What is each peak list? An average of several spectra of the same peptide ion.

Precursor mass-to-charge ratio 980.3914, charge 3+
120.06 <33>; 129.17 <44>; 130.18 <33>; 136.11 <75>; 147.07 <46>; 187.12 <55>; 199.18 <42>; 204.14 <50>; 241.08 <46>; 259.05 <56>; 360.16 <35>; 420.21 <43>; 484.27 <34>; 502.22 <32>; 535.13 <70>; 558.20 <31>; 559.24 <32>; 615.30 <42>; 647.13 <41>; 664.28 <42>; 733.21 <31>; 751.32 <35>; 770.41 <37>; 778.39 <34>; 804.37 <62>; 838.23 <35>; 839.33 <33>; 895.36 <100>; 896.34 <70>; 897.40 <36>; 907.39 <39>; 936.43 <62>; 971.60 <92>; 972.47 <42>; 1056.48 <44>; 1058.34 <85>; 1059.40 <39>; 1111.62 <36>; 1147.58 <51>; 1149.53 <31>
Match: EGEGEYEILEEESEEEYGSSEDGSEK
Estimated probability: 90%
Chemical formula: C120H175N27O59
Theoretical neutral mass: 2938.1523 Da
Bonds covered: 12 of 25
Taxon: Zea mays
Assigned peaks: y1 147.07; y4 420.21; y5 535.13; y6 664.28; y7 751.32; y8 838.23; y9 895.36; y10 1058.34; b2 187.12; b5 502.22; b8 907.39; b10 1149.53; imm(Y) 136.11; y9 isotope 896.34; y10 isotope 1059.40

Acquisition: Biological source: Zea mays. Acquired with HCD fragmentation. Fragment masses are of low resolution, good to about 0.5 m/z.